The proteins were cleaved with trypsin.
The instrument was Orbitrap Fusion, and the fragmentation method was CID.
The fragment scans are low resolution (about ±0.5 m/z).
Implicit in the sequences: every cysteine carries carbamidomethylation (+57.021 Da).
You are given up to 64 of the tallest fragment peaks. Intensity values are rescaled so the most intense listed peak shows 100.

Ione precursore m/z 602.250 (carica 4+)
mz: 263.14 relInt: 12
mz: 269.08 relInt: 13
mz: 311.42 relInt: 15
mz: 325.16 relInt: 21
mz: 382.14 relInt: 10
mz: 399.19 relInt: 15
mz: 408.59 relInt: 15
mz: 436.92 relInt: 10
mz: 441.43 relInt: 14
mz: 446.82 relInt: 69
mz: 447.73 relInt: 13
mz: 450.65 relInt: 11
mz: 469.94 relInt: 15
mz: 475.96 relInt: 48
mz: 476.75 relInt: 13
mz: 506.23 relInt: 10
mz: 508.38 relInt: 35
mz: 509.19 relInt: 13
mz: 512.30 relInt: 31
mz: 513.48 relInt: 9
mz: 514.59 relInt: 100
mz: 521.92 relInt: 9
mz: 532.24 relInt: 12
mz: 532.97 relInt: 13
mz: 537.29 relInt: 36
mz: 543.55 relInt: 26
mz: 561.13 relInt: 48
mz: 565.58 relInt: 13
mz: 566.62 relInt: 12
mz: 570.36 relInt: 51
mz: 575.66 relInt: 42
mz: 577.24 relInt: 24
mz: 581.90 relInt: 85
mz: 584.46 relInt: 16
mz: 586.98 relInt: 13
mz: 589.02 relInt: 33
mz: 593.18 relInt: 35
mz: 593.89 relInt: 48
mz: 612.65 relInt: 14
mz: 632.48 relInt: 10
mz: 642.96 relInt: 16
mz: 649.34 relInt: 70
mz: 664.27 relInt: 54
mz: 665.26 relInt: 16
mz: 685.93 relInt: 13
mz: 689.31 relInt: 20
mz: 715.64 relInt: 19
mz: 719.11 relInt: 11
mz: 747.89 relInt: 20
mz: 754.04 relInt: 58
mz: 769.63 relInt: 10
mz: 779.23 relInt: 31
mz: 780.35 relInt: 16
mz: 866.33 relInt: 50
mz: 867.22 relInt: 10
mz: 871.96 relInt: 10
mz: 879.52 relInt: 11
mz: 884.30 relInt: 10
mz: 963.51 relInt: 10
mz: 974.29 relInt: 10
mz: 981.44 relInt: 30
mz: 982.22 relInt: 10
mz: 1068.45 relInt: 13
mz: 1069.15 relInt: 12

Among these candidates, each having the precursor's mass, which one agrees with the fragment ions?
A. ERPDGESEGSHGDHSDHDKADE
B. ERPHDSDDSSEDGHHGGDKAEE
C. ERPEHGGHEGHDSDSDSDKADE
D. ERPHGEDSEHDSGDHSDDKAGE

C = ERPEHGGHEGHDSDSDSDKADE. The b and y ions that match come to 7 for A, 7 for B, 26 for C and 3 for D.

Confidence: 99%
Peak assignments:
  263.14 y2
  269.08 b2-NH3
  325.16 b5++
  382.14 b7++
  446.82 b12+++
  475.96 b13+++
  512.30 b4
  513.48 b4 13C
  577.24 y5
  581.90 b16+++
  649.34 b5
  664.27 y6
  665.26 y6 13C
  689.31 y13++ or b6-NH3
  754.04 y14++
  779.23 y7
  780.35 y7 13C
  866.33 y8
  867.22 y8 13C
  871.96 b16++
  879.52 y17++
  981.44 y9
  1068.45 y10 or b10-H2O